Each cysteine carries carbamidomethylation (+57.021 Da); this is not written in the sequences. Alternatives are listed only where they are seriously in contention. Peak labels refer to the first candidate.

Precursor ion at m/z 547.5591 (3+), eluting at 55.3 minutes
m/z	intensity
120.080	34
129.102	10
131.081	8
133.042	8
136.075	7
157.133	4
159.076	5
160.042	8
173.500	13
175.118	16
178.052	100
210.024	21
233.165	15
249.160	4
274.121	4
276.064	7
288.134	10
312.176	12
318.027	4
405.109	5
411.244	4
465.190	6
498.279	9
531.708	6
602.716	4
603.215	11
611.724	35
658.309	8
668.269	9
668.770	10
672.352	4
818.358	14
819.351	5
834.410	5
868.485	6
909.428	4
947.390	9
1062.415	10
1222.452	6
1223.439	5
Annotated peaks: [(175.12, "y1 +R"), (312.18, "y2 +H"), (411.24, "y3 +V"), (498.28, "y4 +S"), (658.31, "y5 +C"), (947.39, "y7 +EC"), (1062.42, "y8 +D"), (531.71, "y8++"), (1222.45, "y9 +C"), (611.72, "y9++"), (668.27, "y10++ +I"), (159.08, "b2 +GT"), (465.19, "y7-H2O++"), (602.72, "y9-H2O++"), (603.22, "y9-NH3++"), (288.13, "b3-H2O"), (131.08, "a2"), (274.12, "IC internal"), (276.06, "CD internal"), (405.11, "CDE internal"), (120.08, "imm(F)"), (133.04, "imm(C(cam))"), (668.77, "y10++ 13C")]
Interpretation: GTFICDECCSVHR
Estimated confidence: confident
Runners-up: none
Molecular formula: C65H101N21O23S3
Monoisotopic mass: 1639.6541 Da
Explained intensity: 51%
Cleavages seen: 10 of 12
Species: Mus musculus
Order not fixed by the main ion series: G1-T2, E7-C8

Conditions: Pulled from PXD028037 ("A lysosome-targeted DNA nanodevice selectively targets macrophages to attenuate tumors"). Material from Mus musculus was analysed. Cells lysed in 4% sodium deoxycholate, reduced with DTT, alkylated with iodoacetamide, trypsin digested overnight, SDC removed by TFA precipitation, desalted on Oasis HLB µElution plate; LC-MS/MS on Orbitrap Fusion Lumos. The digestion used trypsin. These are HCD spectra acquired on Orbitrap Fusion Lumos.